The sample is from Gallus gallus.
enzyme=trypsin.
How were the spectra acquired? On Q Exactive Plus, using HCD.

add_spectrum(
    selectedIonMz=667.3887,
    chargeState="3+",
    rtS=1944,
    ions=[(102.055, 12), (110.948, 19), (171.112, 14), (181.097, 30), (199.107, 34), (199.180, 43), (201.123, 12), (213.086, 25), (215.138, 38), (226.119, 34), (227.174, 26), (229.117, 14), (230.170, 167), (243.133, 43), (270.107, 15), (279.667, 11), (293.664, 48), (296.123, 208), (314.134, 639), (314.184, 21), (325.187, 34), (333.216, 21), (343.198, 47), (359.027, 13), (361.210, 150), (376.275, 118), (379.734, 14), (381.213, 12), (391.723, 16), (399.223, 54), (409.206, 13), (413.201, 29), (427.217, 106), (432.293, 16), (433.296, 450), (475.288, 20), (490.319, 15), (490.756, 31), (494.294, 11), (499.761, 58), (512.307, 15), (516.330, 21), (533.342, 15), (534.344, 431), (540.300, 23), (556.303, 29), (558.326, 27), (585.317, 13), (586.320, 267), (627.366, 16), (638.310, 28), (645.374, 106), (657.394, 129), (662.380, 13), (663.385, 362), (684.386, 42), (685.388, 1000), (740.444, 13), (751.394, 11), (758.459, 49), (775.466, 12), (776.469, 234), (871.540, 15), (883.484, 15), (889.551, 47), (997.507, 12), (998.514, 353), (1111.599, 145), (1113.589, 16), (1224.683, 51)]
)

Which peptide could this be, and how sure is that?
1) [+229.1629]-MPQVPTDLLLETGK[+229.1629]	99%

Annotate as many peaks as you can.
102.055 (immonium E); 171.112 (internal PT-CO); 181.097 (internal PT-H2O); 199.107 (internal PT); 199.180 (internal LL-CO); 201.123 (internal DL-CO); 215.138 (internal LE-CO); 226.119 (internal PQ); 227.174 (internal LL); 229.117 (internal DL); 230.170 (tag ion); 243.133 (internal LE); 296.123 (internal PTD-H2O); 314.134 (internal PTD); 325.187 (internal PQV); 333.216 (a1); 361.210 (b1); 376.275 (y1); 379.734 (y5-H2O++); 413.201 (internal VPTD); 427.217 (internal PTDL); 433.296 (y2); 516.330 (y3-H2O); 534.344 (y3); 540.300 (internal PTDLL); 558.326 (a3); 586.320 (b3); 638.310 (internal PQVPTD); 645.374 (y4-H2O); 657.394 (a4); 663.385 (y4); 685.388 (b4); 758.459 (y5-H2O); 776.469 (y5); 871.540 (y6-H2O); 883.484 (b6); 889.551 (y6); 998.514 (b7); 1111.599 (b8); 1224.683 (b9)

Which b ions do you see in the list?
b1, b3, b4, b6, b7, b8 and b9.

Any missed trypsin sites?
None were missed.